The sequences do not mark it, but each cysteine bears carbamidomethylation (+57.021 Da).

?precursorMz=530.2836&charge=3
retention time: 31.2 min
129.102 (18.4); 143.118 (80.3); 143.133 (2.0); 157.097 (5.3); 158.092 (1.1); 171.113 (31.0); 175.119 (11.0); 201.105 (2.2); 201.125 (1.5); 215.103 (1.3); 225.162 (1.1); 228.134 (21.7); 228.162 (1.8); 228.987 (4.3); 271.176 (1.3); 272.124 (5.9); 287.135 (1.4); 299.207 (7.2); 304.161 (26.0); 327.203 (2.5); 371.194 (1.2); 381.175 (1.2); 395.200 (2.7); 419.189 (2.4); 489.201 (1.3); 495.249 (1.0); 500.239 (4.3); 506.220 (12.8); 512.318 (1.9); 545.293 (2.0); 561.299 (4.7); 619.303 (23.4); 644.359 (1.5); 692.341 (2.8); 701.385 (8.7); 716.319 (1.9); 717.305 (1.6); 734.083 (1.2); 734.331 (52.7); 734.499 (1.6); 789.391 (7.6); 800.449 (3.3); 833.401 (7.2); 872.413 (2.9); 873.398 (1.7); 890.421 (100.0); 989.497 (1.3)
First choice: K[Methyl]TAE[Methyl]SVGVPMSVAER
Confidence: 0.85
Runners-up: nothing close
Mods: methylation on K1 and methylation on E4; Elemental formula: C67H117N19O23S; Theoretical neutral mass: 1587.8290 Da; Explained intensity: 15%; Bond coverage: 8 of 14; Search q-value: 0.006; Observed mass: 1587.829 Da; Stretches of unproven order: K1-S5, S11-A13
Fragment matches:
y1-17: 158.092
y1: 175.119
y2-17: 287.135
y2: 304.161
y7^2: 395.200
b5: 545.293
y5: 561.299
b6: 644.359
y6: 692.341
b7: 701.385
y7: 789.391
b8: 800.449

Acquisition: Experimental condition: organism: Metallosphaera javensis; material: whole cells; treatment: none (host monoculture). For digestion, trypsin was used. For these measurements the instrument was Orbitrap Exploris 480 and fragmentation was done by HCD.